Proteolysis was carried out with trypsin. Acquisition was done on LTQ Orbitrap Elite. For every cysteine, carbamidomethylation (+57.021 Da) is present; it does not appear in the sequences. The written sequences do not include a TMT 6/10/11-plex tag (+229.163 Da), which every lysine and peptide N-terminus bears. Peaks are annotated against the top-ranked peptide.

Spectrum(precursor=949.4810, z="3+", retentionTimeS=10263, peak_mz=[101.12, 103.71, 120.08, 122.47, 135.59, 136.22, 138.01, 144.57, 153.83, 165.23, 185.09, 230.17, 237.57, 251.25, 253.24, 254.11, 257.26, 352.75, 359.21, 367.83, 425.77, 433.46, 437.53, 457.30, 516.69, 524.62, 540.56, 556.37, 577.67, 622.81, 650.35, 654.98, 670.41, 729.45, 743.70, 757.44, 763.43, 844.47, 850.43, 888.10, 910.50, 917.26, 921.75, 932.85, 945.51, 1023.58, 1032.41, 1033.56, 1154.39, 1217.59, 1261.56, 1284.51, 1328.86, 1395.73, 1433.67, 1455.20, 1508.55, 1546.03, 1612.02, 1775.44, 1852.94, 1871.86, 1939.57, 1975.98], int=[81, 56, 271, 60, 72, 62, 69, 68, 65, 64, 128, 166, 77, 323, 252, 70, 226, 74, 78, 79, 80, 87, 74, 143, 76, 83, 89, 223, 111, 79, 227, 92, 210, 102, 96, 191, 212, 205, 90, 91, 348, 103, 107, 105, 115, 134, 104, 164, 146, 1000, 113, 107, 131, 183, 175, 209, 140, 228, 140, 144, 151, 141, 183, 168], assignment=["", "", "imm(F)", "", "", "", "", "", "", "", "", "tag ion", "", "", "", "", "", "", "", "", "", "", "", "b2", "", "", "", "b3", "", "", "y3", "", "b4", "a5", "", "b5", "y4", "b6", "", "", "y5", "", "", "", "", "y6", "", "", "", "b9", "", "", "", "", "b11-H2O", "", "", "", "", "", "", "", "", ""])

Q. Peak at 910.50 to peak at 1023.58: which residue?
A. The interval measures 113.08 and matches leucine or isoleucine (L/I), residue mass 113.08.

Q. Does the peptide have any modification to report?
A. None.

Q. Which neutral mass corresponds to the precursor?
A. 2845.421 Da, calculated as (m/z − 1.00728) × 3.

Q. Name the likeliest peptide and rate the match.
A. {"NIVNSSEEDFSPSSTLFICNK": "99%"}

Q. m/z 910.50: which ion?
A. The peak at m/z 910.50 is the ion y5, which here means the last 5 residues (FICNK), charge 1+.

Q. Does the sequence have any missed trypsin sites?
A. None.